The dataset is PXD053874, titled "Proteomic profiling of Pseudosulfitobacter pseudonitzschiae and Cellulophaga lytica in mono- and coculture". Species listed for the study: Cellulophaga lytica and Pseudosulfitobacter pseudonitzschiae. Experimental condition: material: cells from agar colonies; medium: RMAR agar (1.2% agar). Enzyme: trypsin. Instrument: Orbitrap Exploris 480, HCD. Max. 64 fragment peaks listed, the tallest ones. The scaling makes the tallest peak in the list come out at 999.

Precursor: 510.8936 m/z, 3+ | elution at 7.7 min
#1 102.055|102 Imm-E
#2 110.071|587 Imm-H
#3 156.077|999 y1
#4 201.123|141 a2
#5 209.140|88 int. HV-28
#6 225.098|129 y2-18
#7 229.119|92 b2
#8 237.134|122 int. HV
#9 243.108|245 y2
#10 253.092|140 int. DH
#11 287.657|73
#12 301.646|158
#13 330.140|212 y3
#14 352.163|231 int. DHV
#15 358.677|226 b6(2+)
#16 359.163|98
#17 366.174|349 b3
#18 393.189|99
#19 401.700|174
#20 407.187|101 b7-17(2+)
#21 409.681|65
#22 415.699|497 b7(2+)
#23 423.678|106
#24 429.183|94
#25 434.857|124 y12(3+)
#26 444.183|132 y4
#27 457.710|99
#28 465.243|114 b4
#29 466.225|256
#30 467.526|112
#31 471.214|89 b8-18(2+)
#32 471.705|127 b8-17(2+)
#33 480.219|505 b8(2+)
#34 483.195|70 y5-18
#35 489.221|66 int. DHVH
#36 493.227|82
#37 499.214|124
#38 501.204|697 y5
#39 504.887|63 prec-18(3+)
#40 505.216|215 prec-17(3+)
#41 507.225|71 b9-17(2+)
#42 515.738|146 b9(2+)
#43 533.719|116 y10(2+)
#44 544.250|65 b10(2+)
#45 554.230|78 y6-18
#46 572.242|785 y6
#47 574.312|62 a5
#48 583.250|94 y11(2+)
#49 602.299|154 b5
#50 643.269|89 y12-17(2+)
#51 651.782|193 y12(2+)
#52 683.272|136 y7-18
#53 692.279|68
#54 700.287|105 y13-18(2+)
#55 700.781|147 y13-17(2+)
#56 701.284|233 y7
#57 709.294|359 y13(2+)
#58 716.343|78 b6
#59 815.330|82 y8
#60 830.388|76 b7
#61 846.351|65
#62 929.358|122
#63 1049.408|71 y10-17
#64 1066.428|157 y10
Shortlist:
* IDHVHNNEAGNSSH - 99%
Chemical formula: C61H91N23O24; Calculated mass: 1529.6607 Da; Matched intensity: 84%; Bonds covered: 13 of 13; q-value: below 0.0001; Organism: Cellulophaga lytica